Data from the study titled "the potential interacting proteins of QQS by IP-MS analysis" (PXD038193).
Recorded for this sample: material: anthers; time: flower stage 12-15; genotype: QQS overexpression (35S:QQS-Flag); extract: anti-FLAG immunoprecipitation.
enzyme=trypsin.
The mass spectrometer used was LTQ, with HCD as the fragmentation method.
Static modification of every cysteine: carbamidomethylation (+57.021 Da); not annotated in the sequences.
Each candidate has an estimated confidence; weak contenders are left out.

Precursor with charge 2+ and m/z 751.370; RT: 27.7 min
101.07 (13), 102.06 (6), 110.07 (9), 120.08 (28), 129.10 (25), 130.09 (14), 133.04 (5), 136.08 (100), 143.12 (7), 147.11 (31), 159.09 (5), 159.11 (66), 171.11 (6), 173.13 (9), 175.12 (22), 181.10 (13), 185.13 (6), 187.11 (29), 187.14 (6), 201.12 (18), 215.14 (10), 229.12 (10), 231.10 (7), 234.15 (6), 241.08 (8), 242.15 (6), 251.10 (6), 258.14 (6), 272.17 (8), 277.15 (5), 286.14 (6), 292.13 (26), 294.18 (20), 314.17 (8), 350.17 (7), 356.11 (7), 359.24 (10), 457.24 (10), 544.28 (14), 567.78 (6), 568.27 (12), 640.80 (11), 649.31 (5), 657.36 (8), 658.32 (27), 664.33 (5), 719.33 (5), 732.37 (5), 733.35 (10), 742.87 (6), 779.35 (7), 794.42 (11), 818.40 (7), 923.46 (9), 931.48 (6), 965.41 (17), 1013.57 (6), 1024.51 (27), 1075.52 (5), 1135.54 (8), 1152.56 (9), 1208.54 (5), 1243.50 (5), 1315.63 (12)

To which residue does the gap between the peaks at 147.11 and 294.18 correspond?
The difference is 147.07, which corresponds to phenylalanine (F), residue mass 147.07.

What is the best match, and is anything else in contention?
SVYQTEHLSYFK, probability 99%

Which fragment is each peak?
136.08 [imm Y]; 159.11 [a2]; 147.11 [y1]; 187.11 [b2]; 120.08 [imm F]; 1024.51 [y8]; 658.32 [y10++]; 292.13 [YQ internal]; 129.10 [y1-H2O]; 294.18 [y2]; 201.12 [LS internal]; 130.09 [y1-NH3]; 544.28 [y4]; 101.07 [imm Q]; 1315.63 [y10]; 568.27 [y9-NH3++]; 794.42 [y6]; 457.24 [y3]; 173.13 [LS-CO internal]; 923.46 [y7]; 110.07 [imm H]; 1152.56 [y9]; 1135.54 [y9-NH3]; 657.36 [y5]; 350.17 [b3]; 231.10 [TE internal]; 251.10 [SY internal]; 102.06 [imm E]; 567.78 [y9-H2O++]; 649.31 [y10-H2O++]; 277.15 [y2-NH3]